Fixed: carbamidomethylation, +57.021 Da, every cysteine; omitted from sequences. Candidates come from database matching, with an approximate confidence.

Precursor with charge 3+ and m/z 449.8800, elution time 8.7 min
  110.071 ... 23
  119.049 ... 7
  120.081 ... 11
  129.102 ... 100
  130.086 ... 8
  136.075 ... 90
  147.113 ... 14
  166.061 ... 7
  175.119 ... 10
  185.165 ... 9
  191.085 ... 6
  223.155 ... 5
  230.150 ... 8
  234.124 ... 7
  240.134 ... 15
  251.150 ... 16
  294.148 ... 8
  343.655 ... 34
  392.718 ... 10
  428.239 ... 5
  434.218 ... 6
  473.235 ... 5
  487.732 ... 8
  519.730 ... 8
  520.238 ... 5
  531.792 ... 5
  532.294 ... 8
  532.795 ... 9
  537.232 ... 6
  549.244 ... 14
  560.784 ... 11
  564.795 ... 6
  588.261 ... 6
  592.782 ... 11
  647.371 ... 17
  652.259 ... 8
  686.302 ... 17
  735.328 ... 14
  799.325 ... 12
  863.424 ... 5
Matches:
- YKEKFDNEM(+15.99)K [0.99]
PTMs: oxidation on M9
Formula: C59H90N14O20S
Monoisotopic mass: 1346.6177 Da
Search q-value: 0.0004
Protein: Nebulette (NEBL, O76041)
Protein positions: 231-240
Organism: Homo sapiens
Neutral mass: 1346.618 Da
Peak identities:
147.113,y1
294.148,y2
537.232,y4
652.259,y5
799.325,y6
592.782,y9^2
129.102,y1-H2O
130.086,y1-NH3
230.150,y2-CH4SO
473.235,y4-CH4SO
588.261,y5-CH4SO
735.328,y6-CH4SO
863.424,y7-CH4SO
519.730,y8-H2O^2
560.784,y9-CH4SO^2
520.238,int(EKFD)
120.081,imm. F
136.075,imm. Y

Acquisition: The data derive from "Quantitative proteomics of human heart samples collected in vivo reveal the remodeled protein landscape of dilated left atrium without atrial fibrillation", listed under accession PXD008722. The sample analysed here came from Homo sapiens. Recorded for this sample: material: right atrium biopsy; clinical group: mitral valve regurgitation; fraction: 11. The digesting enzyme was trypsin. Precursors were fragmented using HCD; instrument: Q Exactive.